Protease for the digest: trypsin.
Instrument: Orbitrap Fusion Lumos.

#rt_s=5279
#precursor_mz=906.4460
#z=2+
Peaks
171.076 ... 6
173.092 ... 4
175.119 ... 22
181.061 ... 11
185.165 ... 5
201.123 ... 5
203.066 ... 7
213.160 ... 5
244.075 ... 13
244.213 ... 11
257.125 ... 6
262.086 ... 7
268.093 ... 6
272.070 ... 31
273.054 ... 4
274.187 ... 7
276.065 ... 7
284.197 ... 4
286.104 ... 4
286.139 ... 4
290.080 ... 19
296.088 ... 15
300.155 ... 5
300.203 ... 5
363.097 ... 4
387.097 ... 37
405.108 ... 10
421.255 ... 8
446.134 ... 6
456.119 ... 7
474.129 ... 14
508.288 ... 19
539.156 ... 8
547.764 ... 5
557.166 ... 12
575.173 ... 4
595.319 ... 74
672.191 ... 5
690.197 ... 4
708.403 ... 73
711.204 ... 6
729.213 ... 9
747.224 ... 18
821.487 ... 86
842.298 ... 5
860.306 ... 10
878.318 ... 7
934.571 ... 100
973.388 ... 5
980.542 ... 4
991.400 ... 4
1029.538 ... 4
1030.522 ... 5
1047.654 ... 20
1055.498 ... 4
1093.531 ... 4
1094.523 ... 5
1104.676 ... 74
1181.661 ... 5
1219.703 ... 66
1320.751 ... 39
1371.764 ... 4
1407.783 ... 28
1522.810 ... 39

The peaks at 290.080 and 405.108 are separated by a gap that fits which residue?
The interval measures 115.028 and matches aspartate (D), residue mass 115.027.

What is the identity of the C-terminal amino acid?
Arginine, written R.

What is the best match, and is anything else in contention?
EC[+57.0215]DSTDGLLLLSSFVR
ID confidence: 99%

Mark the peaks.
175.12 -> y(1) | 201.12 -> int. LS | 203.07 -> int. DS | 262.09 -> a(2) | 272.07 -> b(2)-H2O | 274.19 -> y(2) | 276.07 -> int. C[+57.0215]D | 284.20 -> int. GLL | 286.14 -> int. DGL | 290.08 -> b(2) | 363.10 -> int. C[+57.0215]DS | 387.10 -> b(3)-H2O | 405.11 -> b(3) | 421.26 -> y(3) | 474.13 -> b(4)-H2O | 508.29 -> y(4) | 575.17 -> b(5)-H2O | 595.32 -> y(5) | 690.20 -> b(6)-H2O | 708.40 -> y(6) | 747.22 -> b(7)-H2O | 821.49 -> y(7) | 860.31 -> b(8)-H2O | 878.32 -> b(8) | 934.57 -> y(8) | 973.39 -> b(9)-H2O | 991.40 -> b(9) | 1047.65 -> y(9) | 1104.68 -> y(10) | 1219.70 -> y(11) | 1320.75 -> y(12) | 1407.78 -> y(13) | 1522.81 -> y(14)

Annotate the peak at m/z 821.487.
That's y(7) at m/z 821.487, in other words the last 7 residues (LLSSFVR), charge 1+.

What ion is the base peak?
For m/z 934.571, the assignment is y(8): the last 8 residues (LLLSSFVR), charge 1+.

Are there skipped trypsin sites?
None.

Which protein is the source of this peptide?
Nucleoporin (EHI_098830, C4M876), residues 582 to 597.